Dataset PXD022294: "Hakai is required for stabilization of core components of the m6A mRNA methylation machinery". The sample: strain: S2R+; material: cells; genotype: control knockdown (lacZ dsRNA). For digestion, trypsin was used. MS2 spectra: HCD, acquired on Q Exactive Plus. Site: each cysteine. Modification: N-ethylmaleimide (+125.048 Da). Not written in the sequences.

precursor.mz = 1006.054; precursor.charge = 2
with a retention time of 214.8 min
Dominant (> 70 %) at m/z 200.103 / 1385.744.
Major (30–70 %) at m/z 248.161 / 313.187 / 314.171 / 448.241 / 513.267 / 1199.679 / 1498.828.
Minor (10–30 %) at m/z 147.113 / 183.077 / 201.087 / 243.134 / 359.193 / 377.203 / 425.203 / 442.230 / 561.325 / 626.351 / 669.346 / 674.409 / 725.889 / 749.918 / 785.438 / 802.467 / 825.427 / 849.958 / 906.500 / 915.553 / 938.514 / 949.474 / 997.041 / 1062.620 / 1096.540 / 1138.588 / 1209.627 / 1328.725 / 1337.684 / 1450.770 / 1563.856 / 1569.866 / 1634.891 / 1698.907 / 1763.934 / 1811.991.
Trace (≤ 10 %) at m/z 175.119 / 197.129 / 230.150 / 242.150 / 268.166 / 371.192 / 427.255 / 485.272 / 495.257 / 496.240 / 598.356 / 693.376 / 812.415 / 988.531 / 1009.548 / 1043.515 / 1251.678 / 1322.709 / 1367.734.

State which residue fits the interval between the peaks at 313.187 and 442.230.
With a residue mass of 129.043, glutamate (E) matches the gap of 129.043.

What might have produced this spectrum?
AQLEAIGEHFLQLLAETK (0.90)

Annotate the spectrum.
{"y1": 147.113, "y2": 248.161, "y3": 377.203, "y4": 448.241, "y5": 561.325, "y6": 674.409, "y7": 802.467, "y8": 915.553, "y9": 1062.620, "y10": 1199.679, "y11": 1328.725, "y12": 1385.744, "y12++": 693.376, "y13": 1498.828, "y13++": 749.918, "y14": 1569.866, "y14++": 785.438, "y15": 1698.907, "y15++": 849.958, "y16": 1811.991, "y16++": 906.500, "b2": 200.103, "b3": 313.187, "b4": 442.230, "b5": 513.267, "b6": 626.351, "b8": 812.415, "b9": 949.474, "b10": 1096.540, "b11": 1209.627, "b12": 1337.684, "b12++": 669.346, "b13": 1450.770, "b13++": 725.889, "b14": 1563.856, "b15": 1634.891, "b16": 1763.934, "y2-H2O": 230.150, "y3-H2O": 359.193, "y12-H2O": 1367.734, "b2-NH3": 183.077, "b4-NH3": 425.203, "b5-H2O": 495.257, "b5-NH3": 496.240, "a5": 485.272, "a6": 598.356, "parent-H2O++": 997.041, "internal EA": 201.087, "internal QL": 242.150, "internal LE": 243.134, "internal LEA": 314.171, "internal QLE": 371.192, "internal LEAI": 427.255}

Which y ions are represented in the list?
y1, y2, y3, y4, y5, y6, y7, y8, y9, y10, y11, y12, y13, y14, y15 and y16.

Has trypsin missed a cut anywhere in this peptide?
None.